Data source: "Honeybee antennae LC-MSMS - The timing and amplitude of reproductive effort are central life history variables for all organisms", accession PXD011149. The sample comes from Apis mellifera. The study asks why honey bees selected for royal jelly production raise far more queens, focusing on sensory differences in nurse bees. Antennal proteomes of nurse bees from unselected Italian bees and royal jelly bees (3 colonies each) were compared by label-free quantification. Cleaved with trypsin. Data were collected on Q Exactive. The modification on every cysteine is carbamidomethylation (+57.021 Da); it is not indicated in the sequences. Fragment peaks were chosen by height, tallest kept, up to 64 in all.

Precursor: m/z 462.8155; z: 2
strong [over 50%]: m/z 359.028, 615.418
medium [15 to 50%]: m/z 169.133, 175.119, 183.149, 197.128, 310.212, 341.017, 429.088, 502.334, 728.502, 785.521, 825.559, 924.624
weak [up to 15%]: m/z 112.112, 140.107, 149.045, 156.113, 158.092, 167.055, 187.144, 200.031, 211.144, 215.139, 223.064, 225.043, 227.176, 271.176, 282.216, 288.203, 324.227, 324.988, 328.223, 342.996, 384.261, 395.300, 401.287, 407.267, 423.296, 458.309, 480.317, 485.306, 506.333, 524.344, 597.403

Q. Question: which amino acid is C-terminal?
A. Lysine, symbol K.

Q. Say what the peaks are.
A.
502.334  y4
615.418  y5
728.502  y6
825.559  y7
197.128  b2
310.212  b3
423.296  b4
485.306  y4-NH3
324.227  b6-NH3 2+
169.133  a2
282.216  a3
395.300  a4
924.624  p
183.149  int(PL-CO)
211.144  int(PL)
227.176  int(LI)

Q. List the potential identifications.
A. VPLILKNK
Conf.: good, 95%

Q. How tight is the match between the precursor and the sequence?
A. The error is -0.4 ppm relative to the theoretical m/z of 462.8157.